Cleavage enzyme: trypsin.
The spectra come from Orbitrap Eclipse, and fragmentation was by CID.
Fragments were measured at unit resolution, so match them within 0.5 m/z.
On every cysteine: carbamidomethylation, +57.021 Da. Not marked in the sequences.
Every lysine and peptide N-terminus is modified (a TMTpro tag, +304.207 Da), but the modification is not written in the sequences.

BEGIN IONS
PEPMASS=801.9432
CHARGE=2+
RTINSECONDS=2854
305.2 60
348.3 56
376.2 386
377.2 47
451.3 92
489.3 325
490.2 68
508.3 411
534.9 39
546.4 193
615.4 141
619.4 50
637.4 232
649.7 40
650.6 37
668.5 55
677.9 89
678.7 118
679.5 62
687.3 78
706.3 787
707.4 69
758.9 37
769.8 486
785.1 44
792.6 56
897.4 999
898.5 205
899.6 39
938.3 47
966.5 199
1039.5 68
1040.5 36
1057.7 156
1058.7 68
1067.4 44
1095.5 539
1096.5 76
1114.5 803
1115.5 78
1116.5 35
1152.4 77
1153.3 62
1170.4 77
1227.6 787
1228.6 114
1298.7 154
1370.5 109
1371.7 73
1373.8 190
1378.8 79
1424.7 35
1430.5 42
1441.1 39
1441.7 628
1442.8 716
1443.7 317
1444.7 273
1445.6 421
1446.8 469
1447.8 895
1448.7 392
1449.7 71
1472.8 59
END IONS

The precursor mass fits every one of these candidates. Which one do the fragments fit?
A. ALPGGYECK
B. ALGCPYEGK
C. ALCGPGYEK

B, ALGCPYEGK. Compare the matched b and y ions: 6 for A, 14 for B and 9 for C.

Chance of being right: 0.99
Interpreted peaks: a1 348.3, b1 376.2, b1 iso1 377.2, y1 451.3, b2 489.3, y2 508.3, b3 546.4, y3-H2O 619.4, y3 637.4, b4 706.3, b4 iso1 707.4, y5 897.4, y5 iso1 898.5, b6 966.5, y6-H2O 1039.5, y6 1057.7, y6 iso1 1058.7, b7 1095.5, y7 1114.5, y7 iso1 1115.5, b8 1152.4, b8 iso1 1153.3, y8 1227.6, y8 iso1 1228.6